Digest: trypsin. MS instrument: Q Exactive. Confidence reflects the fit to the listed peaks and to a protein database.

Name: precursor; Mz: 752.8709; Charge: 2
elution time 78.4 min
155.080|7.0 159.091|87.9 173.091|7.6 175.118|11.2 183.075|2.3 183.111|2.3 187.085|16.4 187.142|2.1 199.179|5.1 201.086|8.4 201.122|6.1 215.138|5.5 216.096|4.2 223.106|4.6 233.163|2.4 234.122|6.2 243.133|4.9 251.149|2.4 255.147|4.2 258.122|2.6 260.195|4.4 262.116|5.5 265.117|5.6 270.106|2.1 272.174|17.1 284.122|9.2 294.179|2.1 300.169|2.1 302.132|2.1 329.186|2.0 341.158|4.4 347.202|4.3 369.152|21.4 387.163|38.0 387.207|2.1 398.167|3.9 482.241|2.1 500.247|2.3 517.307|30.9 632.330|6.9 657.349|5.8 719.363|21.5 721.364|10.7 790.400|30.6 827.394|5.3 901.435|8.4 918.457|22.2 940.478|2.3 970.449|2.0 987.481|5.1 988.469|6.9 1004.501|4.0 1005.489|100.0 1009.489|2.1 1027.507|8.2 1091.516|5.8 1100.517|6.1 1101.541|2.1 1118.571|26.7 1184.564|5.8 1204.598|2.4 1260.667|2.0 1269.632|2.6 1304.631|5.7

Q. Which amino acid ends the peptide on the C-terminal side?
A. Arginine, i.e. R.

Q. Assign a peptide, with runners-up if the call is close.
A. EAWISQASDGLTAR (confident, 99%)

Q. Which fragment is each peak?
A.
m/z 159.091: immonium W
m/z 173.091: a2
m/z 175.118: y1
m/z 183.075: b2-H2O
m/z 183.111: int(IS-H2O)
m/z 187.142: int(LT-CO)
m/z 201.086: b2
m/z 201.122: int(IS)
m/z 215.138: int(LT)
m/z 216.096: int(SQ)
m/z 258.122: int(AW)
m/z 272.174: int(WI-CO)
m/z 300.169: int(WI)
m/z 347.202: y3
m/z 369.152: b3-H2O
m/z 387.163: b3
m/z 482.241: b4-H2O
m/z 500.247: b4
m/z 517.307: y5
m/z 632.330: y6
m/z 719.363: y7
m/z 790.400: y8
m/z 901.435: y9-NH3
m/z 918.457: y9
m/z 987.481: y10-H2O
m/z 988.469: y10-NH3
m/z 1005.489: y10
m/z 1101.541: y11-NH3
m/z 1118.571: y11

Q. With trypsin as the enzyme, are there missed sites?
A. None.